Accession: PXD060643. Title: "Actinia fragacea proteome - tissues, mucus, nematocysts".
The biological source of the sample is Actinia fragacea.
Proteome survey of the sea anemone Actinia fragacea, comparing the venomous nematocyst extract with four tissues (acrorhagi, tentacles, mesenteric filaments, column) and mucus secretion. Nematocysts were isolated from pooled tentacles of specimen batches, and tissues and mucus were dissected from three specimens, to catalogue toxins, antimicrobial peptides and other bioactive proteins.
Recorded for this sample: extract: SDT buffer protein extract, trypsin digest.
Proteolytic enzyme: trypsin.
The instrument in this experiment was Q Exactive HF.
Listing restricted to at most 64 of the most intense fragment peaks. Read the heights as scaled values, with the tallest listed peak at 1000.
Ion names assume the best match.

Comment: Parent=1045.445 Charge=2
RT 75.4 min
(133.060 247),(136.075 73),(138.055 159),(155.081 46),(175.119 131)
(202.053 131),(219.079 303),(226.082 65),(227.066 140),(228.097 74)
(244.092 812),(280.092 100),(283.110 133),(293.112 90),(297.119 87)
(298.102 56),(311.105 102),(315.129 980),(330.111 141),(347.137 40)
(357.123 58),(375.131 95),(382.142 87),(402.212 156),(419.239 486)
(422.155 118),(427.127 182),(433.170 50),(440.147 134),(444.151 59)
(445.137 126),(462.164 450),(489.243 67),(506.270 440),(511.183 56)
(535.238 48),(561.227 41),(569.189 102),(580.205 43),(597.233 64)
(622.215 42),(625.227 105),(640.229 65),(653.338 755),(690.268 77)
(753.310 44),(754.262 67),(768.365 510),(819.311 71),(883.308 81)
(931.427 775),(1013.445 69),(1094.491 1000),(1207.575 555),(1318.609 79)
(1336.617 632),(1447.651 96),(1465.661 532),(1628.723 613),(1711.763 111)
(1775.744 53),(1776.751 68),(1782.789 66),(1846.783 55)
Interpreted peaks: 175.119 = y1, 419.239 = y3, 506.270 = y4, 653.338 = y5, 768.365 = y6, 931.427 = y7, 1094.491 = y8, 1207.575 = y9, 1336.617 = y10, 1465.661 = y11, 1628.723 = y12, 1775.744 = y13, 1846.783 = y14, 244.092 = b2, 315.129 = b3, 462.164 = b4, 625.227 = b5, 754.262 = b6, 883.308 = b7, 402.212 = y3-NH3, 489.243 = y4-NH3, 1318.609 = y10-H2O, 1447.651 = y11-H2O, 1711.763 = y13-CH4SO, 1782.789 = y14-CH4SO, 226.082 = b2-H2O, 227.066 = b2-NH3, 297.119 = b3-H2O, 298.102 = b3-NH3, 444.151 = b4-H2O, 445.137 = b4-NH3, 561.227 = b5-CH4SO, 690.268 = b6-CH4SO, 819.311 = b7-CH4SO, 597.233 = a5, 1013.445 = p-CH4SO++, 219.079 = internal AM[Oxidation], 283.110 = internal M[Oxidation]Y-CO, 293.112 = internal YE, 311.105 = internal M[Oxidation]Y, 347.137 = internal QAM[Oxidation], 382.142 = internal AM[Oxidation]Y, 422.155 = internal YEE, 440.147 = internal M[Oxidation]YE, 511.183 = internal AM[Oxidation]YE, 535.238 = internal YEEL, 569.189 = internal M[Oxidation]YEE, 136.075 = imm Y, 1776.751 = y13 isotope
Hits:
* DQAM[Oxidation]YEELYYDFSPFR [confident]
PTMs: oxidation on M4
Calculated mass: 2088.8775 Da
Backbone bonds with an ion: 13 of 15
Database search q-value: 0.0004
Residues whose order the peaks leave open: D1-Q2, P14-F15